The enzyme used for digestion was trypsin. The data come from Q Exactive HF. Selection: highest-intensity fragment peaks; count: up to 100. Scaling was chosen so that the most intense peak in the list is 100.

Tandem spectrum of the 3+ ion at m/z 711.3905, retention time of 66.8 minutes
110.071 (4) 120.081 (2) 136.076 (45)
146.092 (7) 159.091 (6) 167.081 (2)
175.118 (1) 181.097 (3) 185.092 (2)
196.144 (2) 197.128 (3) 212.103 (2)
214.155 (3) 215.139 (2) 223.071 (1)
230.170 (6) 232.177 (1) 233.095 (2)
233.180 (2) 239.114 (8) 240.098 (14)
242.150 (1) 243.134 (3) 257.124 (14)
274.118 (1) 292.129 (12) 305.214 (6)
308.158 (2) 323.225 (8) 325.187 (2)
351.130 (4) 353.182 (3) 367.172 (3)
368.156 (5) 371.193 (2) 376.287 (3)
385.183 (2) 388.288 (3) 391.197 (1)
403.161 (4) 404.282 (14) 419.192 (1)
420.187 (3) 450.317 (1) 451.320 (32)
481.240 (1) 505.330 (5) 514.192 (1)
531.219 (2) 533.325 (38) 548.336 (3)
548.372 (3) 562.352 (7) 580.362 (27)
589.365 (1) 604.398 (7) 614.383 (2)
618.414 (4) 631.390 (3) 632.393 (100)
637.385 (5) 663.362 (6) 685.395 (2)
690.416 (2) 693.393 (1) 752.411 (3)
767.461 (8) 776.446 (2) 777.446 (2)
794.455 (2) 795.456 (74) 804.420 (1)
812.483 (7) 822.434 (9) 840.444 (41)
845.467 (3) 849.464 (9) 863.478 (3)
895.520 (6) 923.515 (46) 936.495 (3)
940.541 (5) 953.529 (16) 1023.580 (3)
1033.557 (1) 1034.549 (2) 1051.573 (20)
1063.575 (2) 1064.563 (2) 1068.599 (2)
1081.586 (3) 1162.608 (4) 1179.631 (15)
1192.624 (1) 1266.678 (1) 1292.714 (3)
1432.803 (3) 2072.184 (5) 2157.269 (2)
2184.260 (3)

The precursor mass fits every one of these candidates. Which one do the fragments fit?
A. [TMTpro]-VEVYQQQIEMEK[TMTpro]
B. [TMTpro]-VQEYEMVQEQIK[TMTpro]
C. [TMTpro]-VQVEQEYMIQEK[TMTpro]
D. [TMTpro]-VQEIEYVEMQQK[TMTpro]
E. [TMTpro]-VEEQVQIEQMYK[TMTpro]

A ([TMTpro]-VEVYQQQIEMEK[TMTpro]). Totals of matched b and y ions: 13 for A, 2 for B, 3 for C, 2 for D and 4 for E.

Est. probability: 0.99
Peak assignments: y1 at 451.320 | y2 at 580.362 | y4 at 840.444 | y5 at 953.529 | y6 at 1081.586 | b1 at 404.282 | b2 at 533.325 | b3 at 632.393 | b4 at 795.456 | b5 at 923.515 | b6 at 1051.573 | b7 at 1179.631 | b8 at 1292.714 | y2-H2O at 562.352 | y3-H2O at 693.393 | y4-H2O at 822.434 | y5-NH3 at 936.495 | y6-H2O at 1063.575 | y6-NH3 at 1064.563 | y7-NH3 at 1192.624 | b3-H2O at 614.383 | b4-H2O at 777.446 | b6-H2O at 1033.557 | b6-NH3 at 1034.549 | b7-NH3 at 1162.608 | a1 at 376.287 | a2 at 505.330 | a3 at 604.398 | a4 at 767.461 | a5 at 895.520 | a6 at 1023.580 | int(QI-CO) at 214.155 | int(IE-CO) at 215.139 | int(QI) at 242.150 | int(IE) at 243.134 | int(QQ) at 257.124 | int(YQ) at 292.129 | int(QIE-H2O) at 353.182 | int(QIE) at 371.193 | int(QQQ) at 385.183 | int(VYQ) at 391.197 | int(YQQ) at 420.187 | Imm-Y at 136.076 | intact tag at 305.214